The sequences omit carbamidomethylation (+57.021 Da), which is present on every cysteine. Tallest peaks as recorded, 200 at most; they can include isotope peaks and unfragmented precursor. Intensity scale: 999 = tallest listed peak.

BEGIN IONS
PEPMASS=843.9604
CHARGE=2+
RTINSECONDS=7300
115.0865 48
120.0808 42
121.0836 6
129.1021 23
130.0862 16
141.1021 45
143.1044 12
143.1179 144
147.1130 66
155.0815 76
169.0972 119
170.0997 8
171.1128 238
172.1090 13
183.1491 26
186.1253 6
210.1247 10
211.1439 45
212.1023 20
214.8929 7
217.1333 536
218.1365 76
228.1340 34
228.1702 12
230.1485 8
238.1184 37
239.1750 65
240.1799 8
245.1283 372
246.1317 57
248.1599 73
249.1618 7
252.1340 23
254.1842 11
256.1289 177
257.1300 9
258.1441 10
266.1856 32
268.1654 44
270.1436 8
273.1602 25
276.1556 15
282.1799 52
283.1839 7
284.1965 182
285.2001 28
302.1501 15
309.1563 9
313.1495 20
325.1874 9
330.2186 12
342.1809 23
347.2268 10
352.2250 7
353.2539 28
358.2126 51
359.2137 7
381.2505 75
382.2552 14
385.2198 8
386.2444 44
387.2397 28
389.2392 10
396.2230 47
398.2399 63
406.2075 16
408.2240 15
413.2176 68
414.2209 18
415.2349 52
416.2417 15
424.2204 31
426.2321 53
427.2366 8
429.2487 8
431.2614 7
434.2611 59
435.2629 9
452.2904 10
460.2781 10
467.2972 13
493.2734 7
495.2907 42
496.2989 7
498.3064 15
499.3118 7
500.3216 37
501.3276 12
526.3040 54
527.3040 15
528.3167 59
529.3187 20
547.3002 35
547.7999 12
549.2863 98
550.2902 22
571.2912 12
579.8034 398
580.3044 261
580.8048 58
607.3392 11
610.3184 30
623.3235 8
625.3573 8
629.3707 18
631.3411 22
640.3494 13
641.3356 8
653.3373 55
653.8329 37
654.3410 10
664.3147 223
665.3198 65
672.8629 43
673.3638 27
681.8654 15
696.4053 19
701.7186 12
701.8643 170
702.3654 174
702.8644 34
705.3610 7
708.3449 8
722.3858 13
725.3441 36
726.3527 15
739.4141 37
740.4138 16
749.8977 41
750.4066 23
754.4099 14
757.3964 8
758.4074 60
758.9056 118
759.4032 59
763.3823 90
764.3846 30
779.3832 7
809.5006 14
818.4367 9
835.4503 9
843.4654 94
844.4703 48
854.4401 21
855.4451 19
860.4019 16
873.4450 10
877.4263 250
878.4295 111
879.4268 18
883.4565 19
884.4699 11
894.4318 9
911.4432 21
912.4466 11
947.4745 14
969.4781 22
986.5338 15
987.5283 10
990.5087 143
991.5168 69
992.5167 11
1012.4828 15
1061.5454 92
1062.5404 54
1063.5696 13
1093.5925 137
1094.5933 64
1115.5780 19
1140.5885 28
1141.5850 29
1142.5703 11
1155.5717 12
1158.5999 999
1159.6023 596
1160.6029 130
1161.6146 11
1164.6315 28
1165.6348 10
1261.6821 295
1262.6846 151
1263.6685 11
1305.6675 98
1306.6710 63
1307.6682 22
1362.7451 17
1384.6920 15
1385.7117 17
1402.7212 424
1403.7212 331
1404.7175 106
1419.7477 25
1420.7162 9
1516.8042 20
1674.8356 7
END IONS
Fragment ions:
1402.7212: y13-17
1403.7212: y13-17 isotope
1261.6821: y11
171.1128: b2
256.1289: int. PGT
702.3654: y13-17^2+ isotope
701.8643: y13-17^2+
1262.6846: y11 isotope
143.1179: a2
1093.5925: y9
758.9056: y14^2+
1404.7175: y13-17 2nd isotope
147.1130: y1
1094.5933: y9 isotope
398.2399: a5
759.4032: y14^2+ isotope
426.2321: b5
282.1799: int. APL
268.1654: b3
672.8629: y12-18^2+
120.0808: F immonium
749.8977: y14-18^2+
238.1184: int. PGT-18
547.3002: y9^2+
702.8644: y13-17^2+ 2nd isotope
424.2204: int. PGTPA
1164.6315: y10
673.3638: y12-18^2+ isotope
1419.7477: y13
129.1021: y1-18
252.1340: int. TPA-18
631.3411: y11^2+
1516.8042: y14
883.4565: y7
130.0862: y1-17
681.8654: y12^2+
408.2240: b5-18
276.1556: y2
754.4099: y6
547.7999: y9^2+ isotope
607.3392: y5
1165.6348: y10 isotope
460.2781: y4
389.2392: y3
258.1441: y2-18
835.4503: p-17^2+
257.1300: int. PGT isotope
325.1874: b4
427.2366: b5 isotope
270.1436: int. TPA
705.3610: int. PLEFFA
283.1839: int. APL isotope
121.0836: F immonium isotope
Proposed peptide: GLPGTPAPLEFFALEK (99%)
Molecular formula: C81H123N17O22; Monoisotopic mass: 1685.9029 Da; Precursor mass error: +2.0 ppm; Intensity explained: 31%; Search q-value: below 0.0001; Order taken from the database: G1-L2, P8-L9

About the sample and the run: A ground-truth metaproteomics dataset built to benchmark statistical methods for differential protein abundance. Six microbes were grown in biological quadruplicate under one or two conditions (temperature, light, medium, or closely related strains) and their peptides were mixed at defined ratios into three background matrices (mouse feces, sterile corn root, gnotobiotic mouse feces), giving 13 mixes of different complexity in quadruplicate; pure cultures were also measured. Enzyme: trypsin. Recorded with HCD fragmentation (instrument: Orbitrap Exploris 480).